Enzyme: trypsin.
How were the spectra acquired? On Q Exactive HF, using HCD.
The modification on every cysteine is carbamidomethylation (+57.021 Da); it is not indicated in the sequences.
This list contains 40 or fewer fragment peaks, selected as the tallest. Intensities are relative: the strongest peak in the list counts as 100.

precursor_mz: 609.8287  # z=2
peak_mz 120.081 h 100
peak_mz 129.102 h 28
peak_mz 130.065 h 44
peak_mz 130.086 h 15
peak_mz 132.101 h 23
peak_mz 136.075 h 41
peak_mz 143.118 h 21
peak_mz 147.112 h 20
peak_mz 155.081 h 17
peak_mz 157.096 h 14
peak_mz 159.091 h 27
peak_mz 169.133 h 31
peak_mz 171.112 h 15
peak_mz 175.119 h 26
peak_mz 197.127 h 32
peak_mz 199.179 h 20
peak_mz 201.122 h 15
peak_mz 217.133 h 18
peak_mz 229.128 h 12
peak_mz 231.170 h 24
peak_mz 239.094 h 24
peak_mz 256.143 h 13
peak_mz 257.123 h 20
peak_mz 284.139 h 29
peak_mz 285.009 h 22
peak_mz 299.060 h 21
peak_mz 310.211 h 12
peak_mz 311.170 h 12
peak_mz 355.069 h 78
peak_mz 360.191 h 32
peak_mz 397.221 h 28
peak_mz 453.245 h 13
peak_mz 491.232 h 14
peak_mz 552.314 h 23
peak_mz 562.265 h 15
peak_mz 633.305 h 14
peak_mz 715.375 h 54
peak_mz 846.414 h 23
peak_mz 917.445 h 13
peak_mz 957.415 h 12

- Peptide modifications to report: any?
  None.

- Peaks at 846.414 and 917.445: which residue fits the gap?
  For a gap of 71.031, the match is alanine (A), with residue mass 71.037.

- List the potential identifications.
  VGAGAPVYMAAVL
Probability correct: 0.99
Other candidates: none

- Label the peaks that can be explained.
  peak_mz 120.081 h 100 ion ?
peak_mz 129.102 h 28 ion a2
peak_mz 130.065 h 44 ion ?
peak_mz 130.086 h 15 ion ?
peak_mz 132.101 h 23 ion y1
peak_mz 136.075 h 41 ion Y immonium
peak_mz 143.118 h 21 ion ?
peak_mz 147.112 h 20 ion ?
peak_mz 155.081 h 17 ion ?
peak_mz 157.096 h 14 ion b2
peak_mz 159.091 h 27 ion ?
peak_mz 169.133 h 31 ion ?
peak_mz 171.112 h 15 ion ?
peak_mz 175.119 h 26 ion ?
peak_mz 197.127 h 32 ion ?
peak_mz 199.179 h 20 ion ?
peak_mz 201.122 h 15 ion ?
peak_mz 217.133 h 18 ion ?
peak_mz 229.128 h 12 ion ?
peak_mz 231.170 h 24 ion y2
peak_mz 239.094 h 24 ion ?
peak_mz 256.143 h 13 ion ?
peak_mz 257.123 h 20 ion GAGA internal
peak_mz 284.139 h 29 ion ?
peak_mz 285.009 h 22 ion ?
peak_mz 299.060 h 21 ion ?
peak_mz 310.211 h 12 ion ?
peak_mz 311.170 h 12 ion ?
peak_mz 355.069 h 78 ion ?
peak_mz 360.191 h 32 ion PVY internal
peak_mz 397.221 h 28 ion ?
peak_mz 453.245 h 13 ion b6
peak_mz 491.232 h 14 ion PVYM internal
peak_mz 552.314 h 23 ion b7
peak_mz 562.265 h 15 ion PVYMA internal
peak_mz 633.305 h 14 ion PVYMAA internal
peak_mz 715.375 h 54 ion b8
peak_mz 846.414 h 23 ion b9
peak_mz 917.445 h 13 ion b10
peak_mz 957.415 h 12 ion ?

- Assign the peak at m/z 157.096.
  For m/z 157.096, the assignment is b2: the first 2 residues (VG), charge 1+.

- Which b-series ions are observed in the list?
  b2, b6, b7, b8, b9 and b10.

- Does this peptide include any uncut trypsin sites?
  No missed sites.